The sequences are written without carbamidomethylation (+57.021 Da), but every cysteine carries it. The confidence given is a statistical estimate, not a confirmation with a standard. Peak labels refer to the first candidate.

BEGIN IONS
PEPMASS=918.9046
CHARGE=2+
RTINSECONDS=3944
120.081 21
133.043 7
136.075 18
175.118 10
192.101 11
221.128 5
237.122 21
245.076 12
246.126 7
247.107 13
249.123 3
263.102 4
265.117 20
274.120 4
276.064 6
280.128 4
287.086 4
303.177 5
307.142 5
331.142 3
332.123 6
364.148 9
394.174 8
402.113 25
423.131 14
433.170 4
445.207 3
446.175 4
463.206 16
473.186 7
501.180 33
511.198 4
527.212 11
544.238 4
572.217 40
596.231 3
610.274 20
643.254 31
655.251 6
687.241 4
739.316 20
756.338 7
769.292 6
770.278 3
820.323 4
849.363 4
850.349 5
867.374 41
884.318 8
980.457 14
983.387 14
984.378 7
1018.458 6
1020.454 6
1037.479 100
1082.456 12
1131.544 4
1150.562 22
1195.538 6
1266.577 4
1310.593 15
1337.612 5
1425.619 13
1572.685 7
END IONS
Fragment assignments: 175.118 y1, 303.177 y2, 463.206 y3, 610.274 y4, 739.316 y5, 867.374 y6, 980.457 y7, 1037.479 y8, 1150.562 y9, 1310.593 y10, 1425.619 y11, 1572.685 y12, 265.117 b2, 527.212 b4, 687.241 b5, 446.175 y3-NH3, 849.363 y6-H2O, 850.349 y6-NH3, 1020.454 y8-NH3, 247.107 b2-H2O, 394.174 b3-H2O, 237.122 a2, 221.128 int. TF-CO, 246.126 int. CI-CO, 249.123 int. TF, 263.102 int. FD, 274.120 int. CI, 276.064 int. DC, 331.142 int. CIG, 364.148 int. TFD, 423.131 int. FDC, 120.081 Imm-F, 133.043 Imm-C(cam), 136.075 Imm-Y
Shortlist:
1. YTFDCIGIQEFCQR - very strong, 99%
Modified residues: only the fixed ones; Chemical formula: C80H117N21O25S2; Calculated mass: 1835.7971 Da; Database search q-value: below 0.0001

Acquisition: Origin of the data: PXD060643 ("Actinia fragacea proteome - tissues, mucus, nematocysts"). Organism(s): Actinia fragacea. Experimental condition: material: nematocysts; extract: SDT buffer protein extract, trypsin digest. Protein cleavage by trypsin. Spectrometer: Q Exactive HF.